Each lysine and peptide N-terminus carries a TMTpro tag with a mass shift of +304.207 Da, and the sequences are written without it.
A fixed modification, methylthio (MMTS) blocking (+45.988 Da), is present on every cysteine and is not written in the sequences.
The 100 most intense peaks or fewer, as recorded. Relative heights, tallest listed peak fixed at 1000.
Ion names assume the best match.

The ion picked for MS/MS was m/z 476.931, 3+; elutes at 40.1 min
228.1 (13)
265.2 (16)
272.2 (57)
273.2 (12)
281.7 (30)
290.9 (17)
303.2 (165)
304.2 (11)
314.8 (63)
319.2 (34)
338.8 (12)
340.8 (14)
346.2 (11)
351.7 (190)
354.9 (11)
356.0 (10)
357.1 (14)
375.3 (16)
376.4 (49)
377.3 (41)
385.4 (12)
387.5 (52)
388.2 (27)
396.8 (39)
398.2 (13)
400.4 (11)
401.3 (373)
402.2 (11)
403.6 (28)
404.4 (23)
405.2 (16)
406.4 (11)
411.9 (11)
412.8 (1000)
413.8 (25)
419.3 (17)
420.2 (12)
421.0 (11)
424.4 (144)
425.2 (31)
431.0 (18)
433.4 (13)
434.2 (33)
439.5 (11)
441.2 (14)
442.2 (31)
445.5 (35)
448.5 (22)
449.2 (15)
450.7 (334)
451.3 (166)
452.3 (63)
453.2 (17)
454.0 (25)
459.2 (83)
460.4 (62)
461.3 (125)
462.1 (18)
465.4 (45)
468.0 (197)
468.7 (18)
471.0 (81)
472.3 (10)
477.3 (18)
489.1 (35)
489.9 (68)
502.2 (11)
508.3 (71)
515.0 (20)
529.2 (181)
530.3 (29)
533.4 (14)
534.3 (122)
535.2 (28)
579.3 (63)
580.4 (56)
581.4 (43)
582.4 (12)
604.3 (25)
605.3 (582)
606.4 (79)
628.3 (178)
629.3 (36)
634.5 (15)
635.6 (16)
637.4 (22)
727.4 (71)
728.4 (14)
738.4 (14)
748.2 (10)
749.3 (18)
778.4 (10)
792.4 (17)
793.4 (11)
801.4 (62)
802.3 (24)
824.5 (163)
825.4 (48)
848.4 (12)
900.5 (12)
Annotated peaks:
y2 272.2
b3^2 303.2
y5^2 314.8
b4^2 351.7
b5^2 or y3 401.3
y7^2 412.8
b6^2 450.7
prec-18^3 471.0
y4 529.2
y4 M+1 530.3
b2 534.3
b2 M+1 535.2
b8^2 579.3
b3 605.3
b3 M+1 606.4
y5 628.3
y5 M+1 629.3
y6 727.4
y6 M+1 728.4
b5 801.4
b5 M+1 802.3
y7 824.5
y7 M+1 825.4
Shortlist: {"NDAPVVQEPR": "firm, 99%"}
Mods: only the fixed ones | Molecular formula: C55[13C]7H102N16[15N]2O20 | Theoretical neutral mass: 1427.7693 Da | Intensity explained: 63% | Cleavages seen: 6 of 9 | Order not shown by the fragments: N1-D2, Q7-E8, P9-R10

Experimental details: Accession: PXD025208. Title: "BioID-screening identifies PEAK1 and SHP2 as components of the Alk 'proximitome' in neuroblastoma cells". Biological source: Homo sapiens. Conditions of this sample: strain: neuroblastoma cell line expressing inducible ALK-BirA*; material: cells; extract: streptavidin pull-down of biotinylated proteins. Digestion was done with trypsin. The fragmentation method was CID, and the measurements were made on Orbitrap Fusion Lumos. Expect fragment mass errors of up to 0.5 m/z.